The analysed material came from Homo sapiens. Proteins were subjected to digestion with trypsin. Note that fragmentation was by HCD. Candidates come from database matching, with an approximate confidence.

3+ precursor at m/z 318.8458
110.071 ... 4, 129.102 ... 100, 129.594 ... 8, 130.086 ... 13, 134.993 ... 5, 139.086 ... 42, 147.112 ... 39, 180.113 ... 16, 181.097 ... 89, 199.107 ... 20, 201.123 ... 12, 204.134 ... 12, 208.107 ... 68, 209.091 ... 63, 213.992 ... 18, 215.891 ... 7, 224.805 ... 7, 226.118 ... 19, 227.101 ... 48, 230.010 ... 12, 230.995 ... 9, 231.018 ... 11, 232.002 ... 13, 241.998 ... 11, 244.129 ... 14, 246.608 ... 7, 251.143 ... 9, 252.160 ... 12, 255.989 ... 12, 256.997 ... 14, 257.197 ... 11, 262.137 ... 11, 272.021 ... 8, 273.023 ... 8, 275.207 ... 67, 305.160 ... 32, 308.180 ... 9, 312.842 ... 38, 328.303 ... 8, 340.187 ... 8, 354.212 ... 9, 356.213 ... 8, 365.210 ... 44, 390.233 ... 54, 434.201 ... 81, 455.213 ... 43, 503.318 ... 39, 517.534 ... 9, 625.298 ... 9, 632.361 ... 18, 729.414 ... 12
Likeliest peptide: QPPEIDKK [0.99]
Calculated monoisotopic mass: 953.5182 Da; Precursor error: -2.7 ppm; Matched intensity: 69%; Bond coverage: 6 of 7; Protein match: Protein LYRIC (MTDH, Q86UE4); Observed mass: 953.516 Da
Annotation: [(129.102, "y(1)-H2O"), (129.594, "y(2)-NH3++"), (130.086, "y(1)-NH3"), (147.112, "y(1)"), (199.107, "internal PE-CO"), (208.107, "b(2)-H2O"), (209.091, "b(2)-NH3"), (226.118, "b(2)"), (227.101, "internal PE"), (244.129, "internal DK"), (252.160, "y(4)++"), (257.197, "y(2)-H2O"), (275.207, "y(2)"), (305.160, "b(3)-H2O"), (312.842, "prec-H2O+++"), (340.187, "internal PEI"), (365.210, "y(6)++"), (390.233, "y(3)"), (434.201, "b(4)-H2O"), (455.213, "internal PEID"), (503.318, "y(4)"), (632.361, "y(5)"), (729.414, "y(6)")]